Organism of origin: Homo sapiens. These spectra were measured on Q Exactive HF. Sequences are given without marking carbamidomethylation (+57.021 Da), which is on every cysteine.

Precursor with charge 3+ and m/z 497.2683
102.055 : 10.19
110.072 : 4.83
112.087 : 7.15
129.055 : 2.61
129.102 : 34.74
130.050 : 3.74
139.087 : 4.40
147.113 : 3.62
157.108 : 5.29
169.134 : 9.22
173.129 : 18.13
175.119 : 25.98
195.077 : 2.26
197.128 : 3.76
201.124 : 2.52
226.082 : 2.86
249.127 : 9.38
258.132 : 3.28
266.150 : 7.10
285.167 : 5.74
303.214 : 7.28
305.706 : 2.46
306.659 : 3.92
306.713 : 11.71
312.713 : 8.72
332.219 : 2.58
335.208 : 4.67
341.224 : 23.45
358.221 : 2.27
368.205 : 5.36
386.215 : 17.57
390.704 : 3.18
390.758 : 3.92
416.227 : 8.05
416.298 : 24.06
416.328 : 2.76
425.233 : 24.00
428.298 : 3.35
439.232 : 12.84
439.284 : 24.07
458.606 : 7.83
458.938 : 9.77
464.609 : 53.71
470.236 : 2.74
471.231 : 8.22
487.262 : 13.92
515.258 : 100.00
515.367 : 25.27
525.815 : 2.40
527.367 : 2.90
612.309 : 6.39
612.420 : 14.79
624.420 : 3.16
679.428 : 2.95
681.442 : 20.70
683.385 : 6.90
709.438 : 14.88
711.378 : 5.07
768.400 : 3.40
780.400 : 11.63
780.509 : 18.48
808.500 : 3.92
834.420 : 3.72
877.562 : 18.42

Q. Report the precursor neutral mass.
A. 1488.783 Da, the result of (m/z minus 1.00728) times 3.

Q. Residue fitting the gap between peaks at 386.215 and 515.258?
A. A difference of 129.043 is observed; it matches glutamate (E), residue mass 129.043.

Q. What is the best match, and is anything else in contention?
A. RQTEPVS(ph)PVLKR (very strong, 99%)

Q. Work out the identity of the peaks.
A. 102.06 E immonium | 112.09 R-NH3 immonium | 157.11 y1-H2O | 169.13 internal PV-CO | 175.12 y1 | 197.13 internal PV | 249.13 b4-H2O^2 | 258.13 b4^2 | 285.17 b2 | 303.21 y2 | 306.66 b5^2 | 306.71 y5^2 | 341.22 y6-H3PO4^2 | 358.22 a3 | 368.21 b3-H2O | 386.22 b3 | 390.70 b7-H3PO4^2 | 390.76 y7-H3PO4^2 | 416.30 y3 | 439.23 b8-H3PO4^2 | 439.28 y8-H3PO4^2 | 464.61 p-H3PO4^3 | 487.26 a4 | 515.26 b4 | 515.37 y4 | 612.31 b5 | 612.42 y5 | 681.44 y6-H3PO4 | 683.39 a6 | 711.38 b6 | 780.40 b7-H3PO4 | 780.51 y7-H3PO4 | 877.56 y8-H3PO4

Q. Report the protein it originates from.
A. ZZ-type zinc finger-containing protein 3 (ZZZ3, Q8IYH5), residues 107 to 118.

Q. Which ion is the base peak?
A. m/z 515.258 corresponds to b4, i.e. the first 4 residues (RQTE), charge 1+.

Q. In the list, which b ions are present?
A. b2, b3, b4, b5 and b6.

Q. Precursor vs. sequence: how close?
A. We calculate m/z 497.2677, so the error is +1.1 ppm.